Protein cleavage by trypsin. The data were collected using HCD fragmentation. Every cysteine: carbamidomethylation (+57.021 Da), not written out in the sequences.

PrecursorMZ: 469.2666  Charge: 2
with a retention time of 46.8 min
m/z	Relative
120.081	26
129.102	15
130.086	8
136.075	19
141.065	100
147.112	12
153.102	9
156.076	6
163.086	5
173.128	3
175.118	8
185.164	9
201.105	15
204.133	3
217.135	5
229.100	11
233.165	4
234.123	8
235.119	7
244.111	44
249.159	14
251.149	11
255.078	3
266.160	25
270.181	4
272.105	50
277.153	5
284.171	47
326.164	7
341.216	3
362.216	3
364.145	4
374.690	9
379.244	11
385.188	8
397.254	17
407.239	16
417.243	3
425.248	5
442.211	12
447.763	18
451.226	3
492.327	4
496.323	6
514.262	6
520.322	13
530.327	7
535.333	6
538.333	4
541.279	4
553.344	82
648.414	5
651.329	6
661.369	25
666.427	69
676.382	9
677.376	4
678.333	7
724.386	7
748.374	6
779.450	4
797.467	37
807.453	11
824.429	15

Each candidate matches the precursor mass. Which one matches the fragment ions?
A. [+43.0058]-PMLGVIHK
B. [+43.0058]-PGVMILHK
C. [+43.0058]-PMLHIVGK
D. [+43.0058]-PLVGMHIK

A
Matches among the b and y ions: 12 for A, 6 for B, 8 for C and 6 for D.

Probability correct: 99%
Peaks accounted for: 129.102 -> y(1)-H2O+; 130.086 -> y(1)-NH3+; 141.065 -> b(1)+; 147.112 -> y(1)+; 244.111 -> a(2)+; 251.149 -> int. IH; 266.160 -> y(2)-H2O+; 270.181 -> int. LGV; 272.105 -> b(2)+; 284.171 -> y(2)+; 379.244 -> y(3)-H2O+; 385.188 -> b(3)+; 397.254 -> y(3)+; 407.239 -> int. GVIH; 442.211 -> b(4)+; 496.323 -> y(4)+; 541.279 -> b(5)+; 553.344 -> y(5)+; 666.427 -> y(6)+; 797.467 -> y(7)+